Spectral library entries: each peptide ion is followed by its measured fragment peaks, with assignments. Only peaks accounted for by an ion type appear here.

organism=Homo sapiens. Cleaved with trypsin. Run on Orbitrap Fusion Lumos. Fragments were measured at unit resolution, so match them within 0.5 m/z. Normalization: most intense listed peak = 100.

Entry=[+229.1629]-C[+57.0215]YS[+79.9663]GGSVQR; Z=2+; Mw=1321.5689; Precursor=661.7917
|m/z|Relative|Annotation|
|---|---|---|
|286.2|6|y2-NH3|
|303.2|3|y2|
|362.3|9|a1|
|390.2|18|b1|
|402.2|4|y3|
|489.4|4|y4|
|525.4|5|a2|
|546.3|3|y5|
|553.2|9|b2|
|603.8|100|y6|
|622.1|74|b3-H3PO4|
|653.0|48|precursor-H2O^2|
|672.4|13|y7-H3PO4|
|679.4|5|b4-H3PO4|
|736.5|7|b5-H3PO4|
|823.5|20|b6-H3PO4|
|835.5|22|y8-H3PO4|
|921.3|1|b6|
|922.5|24|b7-H3PO4|
|1002.4|3|b7-H2O|
|1050.6|24|b8-H3PO4|
|1148.4|3|b8|
$$$$
Reliability: confident, 99%